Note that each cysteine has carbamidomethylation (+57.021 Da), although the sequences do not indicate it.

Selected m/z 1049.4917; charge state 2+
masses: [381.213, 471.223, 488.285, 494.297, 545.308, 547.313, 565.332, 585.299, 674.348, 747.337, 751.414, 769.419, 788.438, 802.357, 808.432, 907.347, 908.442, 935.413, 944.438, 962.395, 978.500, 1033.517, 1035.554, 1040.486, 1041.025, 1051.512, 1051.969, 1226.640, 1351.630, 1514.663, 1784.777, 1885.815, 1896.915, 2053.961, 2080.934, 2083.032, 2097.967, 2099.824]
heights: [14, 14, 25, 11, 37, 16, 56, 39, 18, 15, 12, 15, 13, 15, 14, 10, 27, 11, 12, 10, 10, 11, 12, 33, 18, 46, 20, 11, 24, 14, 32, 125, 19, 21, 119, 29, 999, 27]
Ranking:
1) LVTGSDDNCTTFLEGPPFK	probable
Calculated mass: 2096.9725 Da; Mass error: -1.7 ppm; Explained intensity: 68%; Bonds covered: 8 of 18; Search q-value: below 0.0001
Ion assignments:
488.285	y4
545.308	y5 +G
674.348	y6 +E
1035.554	y9 +TFL
1784.777	y16
1885.815	y17 +T
802.357	b8
962.395	b9 +C
769.419	y7-H2O
1040.486	precursor-H2O²⁺
2097.967	precursor

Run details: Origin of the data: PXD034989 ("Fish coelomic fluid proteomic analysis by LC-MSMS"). Digestion of the proteins employed trypsin. The peptides were measured on timsTOF Pro.